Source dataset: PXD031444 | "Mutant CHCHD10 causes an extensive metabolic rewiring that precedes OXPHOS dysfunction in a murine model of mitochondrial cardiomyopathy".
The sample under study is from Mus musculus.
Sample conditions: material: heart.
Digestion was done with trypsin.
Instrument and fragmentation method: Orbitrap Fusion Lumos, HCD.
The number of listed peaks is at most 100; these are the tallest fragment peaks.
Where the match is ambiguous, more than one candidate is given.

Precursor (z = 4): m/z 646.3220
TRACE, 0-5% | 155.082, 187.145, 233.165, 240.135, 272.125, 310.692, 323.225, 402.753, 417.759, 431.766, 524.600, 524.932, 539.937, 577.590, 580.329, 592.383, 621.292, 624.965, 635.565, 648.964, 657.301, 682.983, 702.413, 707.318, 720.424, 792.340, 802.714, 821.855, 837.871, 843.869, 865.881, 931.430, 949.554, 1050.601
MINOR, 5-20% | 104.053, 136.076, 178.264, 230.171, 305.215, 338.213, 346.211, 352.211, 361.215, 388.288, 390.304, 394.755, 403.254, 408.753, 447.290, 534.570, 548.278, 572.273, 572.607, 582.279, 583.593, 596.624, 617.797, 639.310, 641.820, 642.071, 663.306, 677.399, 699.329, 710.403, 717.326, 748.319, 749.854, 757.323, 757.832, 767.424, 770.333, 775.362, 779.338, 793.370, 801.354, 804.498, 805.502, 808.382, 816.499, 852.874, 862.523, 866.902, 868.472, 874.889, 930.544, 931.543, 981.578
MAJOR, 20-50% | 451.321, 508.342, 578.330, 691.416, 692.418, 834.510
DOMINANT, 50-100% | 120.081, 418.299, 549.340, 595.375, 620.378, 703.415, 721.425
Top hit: [+304.2071]-LMATLFSTYASADTGDSGK[+304.2071] with a calcium ion in place of two protons (+37.947 Da) (unlocalised)
How sure: 0.90
Taxon: Mus musculus; Neutral mass: 2581.259 Da
Annotated peaks:
- 451.32: y1 +K[+304.2071]
- 508.34: y2 +G
- 595.38: y3 +S
- 710.40: y4 +D
- 767.42: y5 +G
- 868.47: y6 +T
- 707.32: y11^2
- 757.83: y12^2 +T
- 801.35: y13^2 +S
- 874.89: y14^2 +F
- 931.43: y15^2 +L
- 418.30: b1 +[+304.2071]-L
- 549.34: b2 +M
- 620.38: b3 +A
- 721.43: b4 +T
- 834.51: b5 +L
- 981.58: b6 +F
- 792.34: y13-H2O^2
- 865.88: y14-H2O^2
- 703.42: b4-H2O
- 816.50: b5-H2O
- 1050.60: b7-H2O
- 390.30: a1
- 592.38: a3
- 641.82: p-H2O^4
- 642.07: p-NH3^4
- 104.05: imm. M
- 120.08: imm. F
- 136.08: imm. Y
- 305.22: cleaved tag